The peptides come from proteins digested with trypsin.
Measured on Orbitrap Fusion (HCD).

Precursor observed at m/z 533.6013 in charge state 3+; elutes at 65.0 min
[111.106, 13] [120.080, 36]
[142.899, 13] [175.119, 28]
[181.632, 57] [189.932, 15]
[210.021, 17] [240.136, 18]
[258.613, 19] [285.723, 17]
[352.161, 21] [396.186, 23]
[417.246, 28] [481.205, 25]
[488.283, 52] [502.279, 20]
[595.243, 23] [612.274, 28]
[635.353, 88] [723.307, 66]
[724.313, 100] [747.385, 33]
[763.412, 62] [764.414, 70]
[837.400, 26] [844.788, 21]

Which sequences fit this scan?
DVHENQIQFALER
ID confidence: almost certain, 99%

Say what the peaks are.
y5 635.353
b6 723.307
y6 763.412
y4 488.283
imm(F) 120.080
y3 417.246
y1 175.119
b4 481.205
b5 595.243
b3 352.161

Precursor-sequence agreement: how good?
Theory gives m/z 533.6022; the error is then -1.7 ppm.

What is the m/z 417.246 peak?
m/z: 417.246 | Ion: y3 | Description: the last 3 residues (LER), charge 1+